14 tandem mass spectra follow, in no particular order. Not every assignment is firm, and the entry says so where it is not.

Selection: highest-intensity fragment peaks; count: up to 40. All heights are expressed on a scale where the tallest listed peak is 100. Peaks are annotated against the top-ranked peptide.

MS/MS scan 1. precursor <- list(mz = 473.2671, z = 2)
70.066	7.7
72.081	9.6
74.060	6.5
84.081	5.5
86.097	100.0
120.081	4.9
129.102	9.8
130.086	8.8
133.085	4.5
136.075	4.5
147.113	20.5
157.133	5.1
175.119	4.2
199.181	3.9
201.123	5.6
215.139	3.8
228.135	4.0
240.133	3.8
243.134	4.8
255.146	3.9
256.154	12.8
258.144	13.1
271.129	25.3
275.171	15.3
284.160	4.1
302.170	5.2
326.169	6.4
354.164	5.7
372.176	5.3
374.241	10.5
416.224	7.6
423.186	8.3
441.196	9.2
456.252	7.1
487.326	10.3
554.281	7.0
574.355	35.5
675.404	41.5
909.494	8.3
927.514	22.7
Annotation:
72.081	immonium V
74.060	immonium T
84.081	immonium K-NH3
86.097	immonium L/I
129.102	y1-H2O+
130.086	y1-NH3+
147.113	y1+
201.123	internal SL
215.139	internal LT
228.135	internal VQ
243.134	a2+
258.144	y2-NH3+
271.129	b2+
275.171	y2+
284.160	internal LTS-H2O
302.170	internal LTS
354.164	b3-H2O+
372.176	b3+
374.241	y3+
441.196	b4-H2O+
487.326	y4+
554.281	b5-H2O+
574.355	y5+
675.404	y6+
Match: (fo)-ELTSLVQK (85%)
Chemical formula: C41H72N10O15; Calculated monoisotopic mass: 944.5179 Da; Precursor neutral mass: 944.520 Da; Residues whose order the peaks leave open: E1-L2

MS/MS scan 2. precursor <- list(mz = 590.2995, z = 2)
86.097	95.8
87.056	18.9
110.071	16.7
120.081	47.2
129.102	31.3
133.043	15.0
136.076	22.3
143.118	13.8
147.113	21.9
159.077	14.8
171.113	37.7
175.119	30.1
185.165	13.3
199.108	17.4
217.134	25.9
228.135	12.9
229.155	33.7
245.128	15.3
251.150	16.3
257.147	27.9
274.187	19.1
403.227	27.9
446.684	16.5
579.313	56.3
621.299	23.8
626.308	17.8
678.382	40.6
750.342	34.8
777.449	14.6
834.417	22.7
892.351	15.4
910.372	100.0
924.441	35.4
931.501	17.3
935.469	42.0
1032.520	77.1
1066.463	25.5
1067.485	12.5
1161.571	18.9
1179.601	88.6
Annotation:
86.097	immonium L/I
120.081	immonium F
129.102	y1-H2O+
147.113	y1+
217.134	a2+
245.128	b2+
834.417	y7+
935.469	y8+
1032.520	y9+
Match: FPTTLTS(fo)EQK (15%); FPTT(fo)LTSEQK (15%); FPTTLT(fo)SEQK (10%)
The fragments leave the site open.
Precursor neutral mass: 1178.584 Da

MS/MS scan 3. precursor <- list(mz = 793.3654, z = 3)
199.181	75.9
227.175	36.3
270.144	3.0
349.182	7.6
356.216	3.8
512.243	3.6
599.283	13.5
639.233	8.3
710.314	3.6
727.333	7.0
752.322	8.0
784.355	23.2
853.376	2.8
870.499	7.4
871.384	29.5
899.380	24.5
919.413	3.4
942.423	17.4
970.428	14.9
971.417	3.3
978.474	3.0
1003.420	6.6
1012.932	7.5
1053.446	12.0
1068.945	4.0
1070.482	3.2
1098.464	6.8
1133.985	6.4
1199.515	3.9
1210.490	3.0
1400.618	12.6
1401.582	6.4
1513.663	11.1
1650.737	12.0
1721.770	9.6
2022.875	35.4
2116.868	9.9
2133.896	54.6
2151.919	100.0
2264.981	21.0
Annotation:
199.181	a2+
227.175	b2+
349.182	y3+
356.216	b3+
512.243	y4+
599.283	y5+
710.314	y6-NH3+
727.333	y6+
784.355	y7+
853.376	y8-H2O+
871.384	y8+
942.423	y9+
978.474	b9+
1003.420	y19-NH3++
1053.446	y10-NH3+
1070.482	y10+
1400.618	y13+
1513.663	y14+
1650.737	y15+
1721.770	y16+
2022.875	y19+
2133.896	y20-H2O+
2151.919	y20+
2264.981	y21+
Match: LLEGEDAHLS(fo)SQQASGQSYSSR (45%); LLEGEDAHLSS(fo)QQASGQSYSSR (45%)
The fragments leave the site open.
Taxon: Homo sapiens; Precursor neutral mass: 2377.074 Da

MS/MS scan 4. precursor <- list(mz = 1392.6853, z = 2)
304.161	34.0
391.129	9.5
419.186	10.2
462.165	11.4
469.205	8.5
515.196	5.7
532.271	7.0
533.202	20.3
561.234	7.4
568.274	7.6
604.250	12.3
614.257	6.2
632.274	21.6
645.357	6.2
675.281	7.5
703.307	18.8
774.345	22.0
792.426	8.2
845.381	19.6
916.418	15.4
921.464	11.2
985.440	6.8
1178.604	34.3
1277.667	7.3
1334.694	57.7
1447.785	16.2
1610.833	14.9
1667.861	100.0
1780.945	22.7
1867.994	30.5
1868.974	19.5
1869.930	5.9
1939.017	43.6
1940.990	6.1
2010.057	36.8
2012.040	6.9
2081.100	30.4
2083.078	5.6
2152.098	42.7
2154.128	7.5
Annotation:
304.161	y2+
391.129	b4+
419.186	y3+
462.165	b5+
469.205	b6-CH4SO+
515.196	b6-H2O+
532.271	y4+
533.202	b6+
568.274	b7-CH4SO+
614.257	b7-H2O+
632.274	b7+
645.357	y5+
703.307	b8+
774.345	b9+
792.426	y6+
845.381	b10+
916.418	b11+
921.464	y7+
985.440	b12-H2O+
1178.604	y10+
1277.667	y11+
1334.694	y12+
1447.785	y13+
1610.833	y14+
1667.861	y15+
1780.945	y16+
1867.994	y17+
1939.017	y18+
2010.057	y19+
2081.100	y20+
Match: AM(ox)GDAAVAAAASIGYIGVGTVEFLLDER at M+1 (90%)
Chemical formula: C122H195N31O41S; Calculated monoisotopic mass: 2782.3847 Da; Precursor neutral mass: 2783.356 Da (M+1 peak); Residues whose order the peaks leave open: A1-D4, G19-V21, E27-R28

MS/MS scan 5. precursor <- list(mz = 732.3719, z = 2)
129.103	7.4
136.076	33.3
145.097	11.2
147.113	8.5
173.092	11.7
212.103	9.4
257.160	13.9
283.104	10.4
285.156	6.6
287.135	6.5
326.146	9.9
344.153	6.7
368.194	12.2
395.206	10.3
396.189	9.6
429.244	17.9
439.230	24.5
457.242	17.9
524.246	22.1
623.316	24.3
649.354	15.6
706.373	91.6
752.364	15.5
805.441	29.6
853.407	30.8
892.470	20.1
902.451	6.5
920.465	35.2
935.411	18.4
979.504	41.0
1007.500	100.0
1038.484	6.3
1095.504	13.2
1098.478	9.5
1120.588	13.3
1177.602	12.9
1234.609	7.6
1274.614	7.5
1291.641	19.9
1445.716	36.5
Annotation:
129.103	y1-H2O+
145.097	a2+
147.113	y1+
173.092	b2+
212.103	b3-H2O+
285.156	internal GGGL
287.135	b4+
326.146	b5-H2O+
344.153	b5+
429.244	a6+
439.230	b6-H2O+
457.242	b6+
649.354	y7+
706.373	y8+
805.441	y9+
902.451	y10-H2O+
920.465	y10+
1007.500	y11+
1120.588	y12+
1177.602	y13+
1234.609	y14+
1274.614	y15-NH3+
1291.641	y15+
Match: ATGGGLSS(fo)VGGGSSTIK (60%); ATGGGLS(fo)SVGGGSSTIK (30%)
The fragments leave the site open.
Taxon: Homo sapiens; Precursor neutral mass: 1462.729 Da

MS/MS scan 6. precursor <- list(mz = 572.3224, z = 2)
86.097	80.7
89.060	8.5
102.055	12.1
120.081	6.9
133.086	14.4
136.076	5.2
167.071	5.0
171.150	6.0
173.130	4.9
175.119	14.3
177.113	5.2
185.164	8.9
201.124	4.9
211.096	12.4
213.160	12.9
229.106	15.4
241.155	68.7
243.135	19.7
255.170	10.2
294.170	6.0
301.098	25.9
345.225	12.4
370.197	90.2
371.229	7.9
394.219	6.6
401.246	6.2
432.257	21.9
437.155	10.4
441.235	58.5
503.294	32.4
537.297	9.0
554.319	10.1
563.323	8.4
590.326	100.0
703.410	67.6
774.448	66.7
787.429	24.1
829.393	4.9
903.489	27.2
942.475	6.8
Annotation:
86.097	immonium L/I
102.055	immonium E
173.130	internal LS-CO
175.119	y1+
201.124	internal LS
213.160	a2+
241.155	b2+
243.135	internal LE
345.225	y3+
370.197	b3+
432.257	y4+
441.235	b4+
503.294	y5+
554.319	b5+
590.326	y6+
703.410	y7+
774.448	y8+
903.489	y9+
Match: (fo)-VLEALSASGLR (90%)
Chemical formula: C49H86N14O17; Calculated monoisotopic mass: 1142.6295 Da; Precursor neutral mass: 1142.630 Da; Residues whose order the peaks leave open: V1-L2, G9-L10

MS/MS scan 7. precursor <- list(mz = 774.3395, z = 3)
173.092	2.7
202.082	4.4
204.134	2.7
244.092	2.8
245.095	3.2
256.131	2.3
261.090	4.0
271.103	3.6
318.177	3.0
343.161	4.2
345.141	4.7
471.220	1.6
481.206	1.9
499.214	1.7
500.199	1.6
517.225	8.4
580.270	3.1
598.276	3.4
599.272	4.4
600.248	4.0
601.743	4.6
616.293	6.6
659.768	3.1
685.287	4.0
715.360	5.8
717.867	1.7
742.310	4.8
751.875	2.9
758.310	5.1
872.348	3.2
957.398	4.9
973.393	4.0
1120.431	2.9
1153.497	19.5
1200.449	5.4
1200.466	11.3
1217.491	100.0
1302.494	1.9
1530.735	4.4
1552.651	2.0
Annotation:
173.092	b2+
202.082	internal SN
204.134	y2+
244.092	internal NE
256.131	b3-H2O+
261.090	internal PM(diox)
318.177	y3+
343.161	internal NEV
345.141	internal TNE
499.214	b5-H2O+
500.199	b5-NH3+
517.225	b5+
598.276	b6-H2O+
599.272	b6-NH3+
600.248	y11-H2O++
616.293	b6+
659.768	y12++
685.287	y6+
715.360	b7+
742.310	y7+
957.398	y9+
1120.431	y10+
1153.497	y11-CH4SO+
1200.466	y11-NH3+
1217.491	y11+
Match: ATTNEVVSNSTPM(diox)TNGGYM(ox)NGK (90%)
Chemical formula: C92H149N27O39S2; Calculated monoisotopic mass: 2319.9947 Da; Precursor neutral mass: 2319.997 Da; Residues whose order the peaks leave open: A1-T2, T3-E5, S8-S10, T14-N15, G17-M19, G21-K22

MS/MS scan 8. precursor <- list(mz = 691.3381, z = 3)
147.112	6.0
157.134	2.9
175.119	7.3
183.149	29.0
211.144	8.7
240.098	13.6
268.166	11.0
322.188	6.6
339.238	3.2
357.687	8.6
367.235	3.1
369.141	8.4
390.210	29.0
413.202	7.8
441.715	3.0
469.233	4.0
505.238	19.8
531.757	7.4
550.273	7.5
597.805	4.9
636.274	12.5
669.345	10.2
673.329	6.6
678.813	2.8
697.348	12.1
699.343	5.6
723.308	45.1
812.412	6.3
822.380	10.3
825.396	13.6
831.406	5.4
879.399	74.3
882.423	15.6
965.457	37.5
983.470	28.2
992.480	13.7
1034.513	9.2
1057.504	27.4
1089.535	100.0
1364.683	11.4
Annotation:
157.134	a2+
175.119	y1+
183.149	internal PI-CO
211.144	internal PI
268.166	internal PIG
322.188	b3+
367.235	internal PIGV
390.210	y3+
413.202	b8++
441.715	b9++
505.238	y4+
531.757	b11-H2O++
550.273	b6+
636.274	y5+
669.345	a7+
697.348	b7+
723.308	y6+
822.380	y7+
825.396	b8+
879.399	y8+
882.423	b9+
965.457	b10-H2O+
983.470	b10+
992.480	y9+
1089.535	y10+
Match: AIHGGNFQGTPIGVSMDNTR (90%)
Chemical formula: C87H138N28O29S; Calculated monoisotopic mass: 2070.9905 Da; Precursor neutral mass: 2070.992 Da; Residues whose order the peaks leave open: A1-H3, G4-N6, N18-T19

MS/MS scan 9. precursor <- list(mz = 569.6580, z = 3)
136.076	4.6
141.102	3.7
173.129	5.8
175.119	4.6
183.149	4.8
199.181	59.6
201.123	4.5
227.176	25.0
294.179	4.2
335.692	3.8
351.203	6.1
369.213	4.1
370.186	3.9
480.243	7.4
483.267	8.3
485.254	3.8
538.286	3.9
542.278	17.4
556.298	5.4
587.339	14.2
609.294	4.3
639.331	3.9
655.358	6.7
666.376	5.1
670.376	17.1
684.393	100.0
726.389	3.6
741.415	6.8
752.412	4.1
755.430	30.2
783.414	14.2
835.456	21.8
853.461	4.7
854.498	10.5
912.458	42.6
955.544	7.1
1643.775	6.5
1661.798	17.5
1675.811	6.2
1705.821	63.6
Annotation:
173.129	internal TV-CO
199.181	a2+
201.123	internal TV
227.176	b2+
294.179	y5++
369.213	y7-H2O++
485.254	b4+
538.286	internal PPE(me)TV
542.278	b5+
587.339	y5+
639.331	b6+
666.376	y6-H2O+
684.393	y6+
752.412	b7+
755.430	y7+
835.456	b8-H2O+
853.461	b8+
854.498	y8+
955.544	y9+
Match: IIEEGPITVAPPE(me)TVK (85%)
Chemical formula: C78H131N17O25; Calculated monoisotopic mass: 1705.9502 Da; Precursor neutral mass: 1705.952 Da; Residues whose order the peaks leave open: P12-K16

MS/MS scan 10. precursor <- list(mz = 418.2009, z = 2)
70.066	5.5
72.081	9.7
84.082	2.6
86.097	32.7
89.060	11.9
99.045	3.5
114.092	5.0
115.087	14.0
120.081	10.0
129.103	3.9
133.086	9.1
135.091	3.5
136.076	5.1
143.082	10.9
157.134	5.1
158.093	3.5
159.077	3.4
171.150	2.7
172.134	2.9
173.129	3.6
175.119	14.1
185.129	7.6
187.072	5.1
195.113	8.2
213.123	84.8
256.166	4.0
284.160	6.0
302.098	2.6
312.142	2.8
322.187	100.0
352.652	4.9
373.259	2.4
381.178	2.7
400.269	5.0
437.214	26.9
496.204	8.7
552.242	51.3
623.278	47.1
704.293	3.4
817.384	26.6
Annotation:
86.097	immonium L/I
114.092	a1+
115.087	internal AA-CO
120.081	immonium F
143.082	internal AA
158.093	y1-NH3+
159.077	internal AD-CO
175.119	y1+
185.129	a2+
187.072	internal AD
195.113	b2-H2O+
213.123	b2+
256.166	a3+
284.160	b3+
302.098	internal ADD
312.142	y5++
322.187	y2+
381.178	b4-H2O+
437.214	y3+
496.204	b5-H2O+
552.242	y4+
623.278	y5+
Match: (fo)-LAADDFR (55%)
Precursor neutral mass: 834.387 Da

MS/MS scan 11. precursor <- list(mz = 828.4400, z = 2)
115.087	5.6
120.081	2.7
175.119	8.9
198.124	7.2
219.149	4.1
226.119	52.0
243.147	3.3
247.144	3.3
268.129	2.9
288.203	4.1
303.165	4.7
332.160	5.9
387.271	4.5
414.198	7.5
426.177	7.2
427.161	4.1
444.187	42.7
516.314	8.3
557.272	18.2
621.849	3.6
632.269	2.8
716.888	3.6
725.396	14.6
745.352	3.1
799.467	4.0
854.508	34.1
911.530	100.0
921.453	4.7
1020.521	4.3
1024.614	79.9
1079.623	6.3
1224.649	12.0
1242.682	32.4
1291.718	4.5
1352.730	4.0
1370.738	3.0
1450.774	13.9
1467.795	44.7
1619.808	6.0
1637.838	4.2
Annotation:
175.119	y1+
198.124	internal PQ-CO
226.119	internal PQ
268.129	b3-H2O+
288.203	y2+
332.160	internal W(diox)L
387.271	y3+
414.198	b4+
444.187	internal PQW(diox)
516.314	y4+
557.272	internal PQW(diox)L
621.849	y10++
632.269	b5+
725.396	y12-H2O++
745.352	b6+
854.508	y7+
911.530	y8+
1024.614	y9+
1242.682	y10+
1352.730	y11-H2O+
1370.738	y11+
1450.774	y12-NH3+
1467.795	y12+
Match: TSPQW(diox)LGPQIEVIR (90%)
Chemical formula: C74H118N20O23; Calculated monoisotopic mass: 1654.8679 Da; Precursor neutral mass: 1654.865 Da; Residues whose order the peaks leave open: T1-S2, P8-I10

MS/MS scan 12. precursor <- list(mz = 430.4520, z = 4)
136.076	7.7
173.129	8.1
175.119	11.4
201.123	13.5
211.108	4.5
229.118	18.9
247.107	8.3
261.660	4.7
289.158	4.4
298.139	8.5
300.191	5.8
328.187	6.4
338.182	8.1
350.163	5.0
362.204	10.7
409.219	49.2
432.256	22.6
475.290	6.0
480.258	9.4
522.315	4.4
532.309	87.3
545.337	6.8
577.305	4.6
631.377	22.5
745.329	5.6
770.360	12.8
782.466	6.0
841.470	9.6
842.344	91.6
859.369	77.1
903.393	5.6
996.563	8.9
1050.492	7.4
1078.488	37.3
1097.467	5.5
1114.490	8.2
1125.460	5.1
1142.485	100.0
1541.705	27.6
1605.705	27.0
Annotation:
136.076	immonium Y
175.119	y1+
289.158	y5++
338.182	y2+
409.219	y3+
480.258	y4+
577.305	y5+
1078.488	b9-CH4SO+
1114.490	a9+
1125.460	b9-NH3+
1142.485	b9+
1541.705	y13-CH4SO+
1605.705	y13+
Match: LM(ox)EQLVYPNPAAYR with a calcium ion in place of two protons (+37.947 Da); the site is not settled (40%)
Precursor neutral mass: 1717.779 Da

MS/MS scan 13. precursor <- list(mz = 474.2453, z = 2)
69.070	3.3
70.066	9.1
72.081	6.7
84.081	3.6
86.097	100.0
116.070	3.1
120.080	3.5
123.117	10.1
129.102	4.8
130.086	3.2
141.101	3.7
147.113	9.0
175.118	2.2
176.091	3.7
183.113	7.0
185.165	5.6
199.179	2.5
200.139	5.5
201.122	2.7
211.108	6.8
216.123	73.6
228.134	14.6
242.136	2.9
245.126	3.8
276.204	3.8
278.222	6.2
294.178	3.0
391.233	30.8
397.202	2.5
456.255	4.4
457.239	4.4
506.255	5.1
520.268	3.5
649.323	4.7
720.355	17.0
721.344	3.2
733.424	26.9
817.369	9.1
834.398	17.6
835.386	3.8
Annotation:
70.066	immonium P
84.081	immonium K-NH3
86.097	immonium L/I
120.080	immonium F
129.102	y1-H2O+
130.086	y1-NH3+
147.113	y1+
200.139	a2+
211.108	b2-NH3+
228.134	b2+
245.126	internal PF
294.178	y2+
391.233	y3+
506.255	y4+
649.323	y5+
720.355	y6+
817.369	y7-NH3+
834.398	y7+
Match: INAE(me)DPFK (85%); INAED(me)PFK (5%)
The fragments leave the site open.
Chemical formula: C43H66N10O14; Calculated monoisotopic mass: 946.4760 Da; Precursor neutral mass: 946.476 Da; Residues whose order the peaks leave open: none

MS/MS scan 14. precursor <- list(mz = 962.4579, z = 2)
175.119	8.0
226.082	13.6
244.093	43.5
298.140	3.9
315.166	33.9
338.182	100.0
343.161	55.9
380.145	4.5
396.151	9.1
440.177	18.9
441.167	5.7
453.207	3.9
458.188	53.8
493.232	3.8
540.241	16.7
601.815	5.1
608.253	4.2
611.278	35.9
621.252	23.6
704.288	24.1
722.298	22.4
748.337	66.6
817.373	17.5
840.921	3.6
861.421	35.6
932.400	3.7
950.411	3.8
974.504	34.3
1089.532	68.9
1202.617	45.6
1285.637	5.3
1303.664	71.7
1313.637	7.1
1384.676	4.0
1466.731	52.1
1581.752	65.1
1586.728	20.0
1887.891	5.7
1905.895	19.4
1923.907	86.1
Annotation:
175.119	y1+
226.082	b2-H2O+
244.093	b2+
315.166	a3+
338.182	y2+
343.161	b3+
380.145	internal DYT
440.177	b4-H2O+
453.207	y3+
458.188	b4+
493.232	internal DYTI
540.241	y4+
601.815	y10++
611.278	y5+
621.252	b5+
704.288	b6-H2O+
722.298	b6+
748.337	y6+
817.373	b7-H2O+
840.921	y14++
861.421	y7+
932.400	b8-H2O+
950.411	b8+
974.504	y8+
1089.532	y9+
1202.617	y10+
1285.637	a11+
1303.664	y11+
1313.637	b11+
1384.676	b12+
1466.731	y12+
1581.752	y13+
1586.728	b14+
1923.907	p+
Match: (fo)-TNVDYTIDLLHASDYR (70%); T(fo)NVDYTIDLLHASDYR (20%)
The fragments leave the site open.
Precursor neutral mass: 1922.901 Da

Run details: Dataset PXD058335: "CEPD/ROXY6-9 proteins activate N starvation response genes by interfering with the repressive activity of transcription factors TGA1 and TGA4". The origin of the sample is Arabidopsis thaliana. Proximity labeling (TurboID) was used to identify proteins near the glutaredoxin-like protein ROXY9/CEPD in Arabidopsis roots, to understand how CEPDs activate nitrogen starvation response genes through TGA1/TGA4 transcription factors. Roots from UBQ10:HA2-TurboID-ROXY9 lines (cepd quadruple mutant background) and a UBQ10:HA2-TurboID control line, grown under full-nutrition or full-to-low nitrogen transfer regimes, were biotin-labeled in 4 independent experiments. The protein sample was treated with trypsin for digestion. Instrument: Q Exactive HF. Where isotope peaks gave a fragment's charge, it was converted to its singly charged m/z.